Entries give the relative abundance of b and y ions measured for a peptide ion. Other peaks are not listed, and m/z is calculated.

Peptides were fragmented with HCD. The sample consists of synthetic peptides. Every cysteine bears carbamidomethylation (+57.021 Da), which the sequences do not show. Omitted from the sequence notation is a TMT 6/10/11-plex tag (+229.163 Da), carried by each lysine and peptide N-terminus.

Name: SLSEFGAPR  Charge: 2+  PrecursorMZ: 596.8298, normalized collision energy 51
mz: 175.119, int: 0.646 y1 | mz: 272.172, int: 0.431 y2 |
mz: 317.202, int: 0.738 b1 | mz: 343.209, int: 0.077 y3 |
mz: 400.230, int: 0.123 y4 | mz: 430.286, int: 0.431 b2 |
mz: 517.318, int: 0.584 b3 | mz: 547.299, int: 0.215 y5 |
mz: 646.361, int: 1.000 b4 | mz: 763.373, int: 0.062 y7 |
mz: 793.429, int: 0.154 b5 | mz: 850.451, int: 0.154 b6

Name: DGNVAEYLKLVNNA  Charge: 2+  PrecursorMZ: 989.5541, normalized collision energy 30
mz: 204.098, int: 0.024 y2 | mz: 318.141, int: 0.060 y3 |
mz: 345.197, int: 0.458 b1 | mz: 402.219, int: 0.072 b2 |
mz: 417.209, int: 0.012 y4 | mz: 516.262, int: 0.253 b3 |
mz: 530.293, int: 0.024 y5 | mz: 615.330, int: 0.337 b4 |
mz: 686.367, int: 0.205 b5 | mz: 724.911, int: 0.687 b9(2+) |
mz: 781.453, int: 0.807 b10(2+) | mz: 815.410, int: 0.265 b6 |
mz: 830.987, int: 1.000 b11(2+) | mz: 887.551, int: 0.205 y6 |
mz: 888.009, int: 0.482 b12(2+) | mz: 945.030, int: 0.422 b13(2+) |
mz: 978.473, int: 0.205 b7 | mz: 1000.635, int: 0.120 y7 |
mz: 1091.557, int: 0.108 b8 | mz: 1163.699, int: 0.133 y8 |
mz: 1292.741, int: 0.084 y9 | mz: 1363.778, int: 0.108 y10 |
mz: 1448.815, int: 0.036 b9 | mz: 1462.847, int: 0.024 y11 |
mz: 1633.911, int: 0.048 y13

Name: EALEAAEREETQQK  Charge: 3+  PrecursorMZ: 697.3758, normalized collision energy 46
mz: 359.213, int: 0.850 b1 | mz: 376.276, int: 0.510 y1 |
mz: 430.250, int: 0.780 b2 | mz: 504.334, int: 0.280 y2 |
mz: 543.334, int: 0.560 b3 | mz: 550.301, int: 0.040 b8(2+) |
mz: 574.317, int: 0.060 y7(2+) | mz: 614.822, int: 0.010 b9(2+) |
mz: 632.393, int: 0.120 y3 | mz: 672.377, int: 1.000 b4 |
mz: 679.344, int: 0.030 b10(2+) | mz: 709.875, int: 0.040 y10(2+) |
mz: 733.441, int: 0.140 y4 | mz: 743.414, int: 0.580 b5 |
mz: 793.897, int: 0.020 b12(2+) | mz: 814.451, int: 0.270 b6 |
mz: 857.926, int: 0.010 b13(2+) | mz: 862.483, int: 0.060 y5 |
mz: 866.457, int: 0.020 y13(2+) | mz: 943.493, int: 0.140 b7 |
mz: 991.526, int: 0.080 y6

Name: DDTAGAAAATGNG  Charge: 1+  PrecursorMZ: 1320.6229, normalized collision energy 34
mz: 345.197, int: 0.230 b1 | mz: 348.151, int: 0.020 y4 |
mz: 419.188, int: 0.010 y5 | mz: 460.224, int: 0.660 b2 |
mz: 561.272, int: 0.320 b3 | mz: 632.309, int: 0.370 b4 |
mz: 689.330, int: 0.560 b5 | mz: 760.367, int: 0.940 b6 |
mz: 831.405, int: 1.000 b7 | mz: 902.442, int: 0.840 b8 |
mz: 973.479, int: 0.500 b9 | mz: 1074.526, int: 0.150 b10 |
mz: 1131.548, int: 0.050 b11 | mz: 1245.591, int: 0.100 b12

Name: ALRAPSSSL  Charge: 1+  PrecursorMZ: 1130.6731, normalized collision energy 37
mz: 301.207, int: 0.867 b1 | mz: 414.291, int: 0.650 b2 |
mz: 490.251, int: 0.300 y5 | mz: 561.288, int: 0.100 y6 |
mz: 570.393, int: 1.000 b3 | mz: 641.430, int: 0.200 b4 |
mz: 717.389, int: 0.150 y7 | mz: 830.473, int: 0.100 y8 |
mz: 912.546, int: 0.050 b7 | mz: 999.578, int: 0.167 b8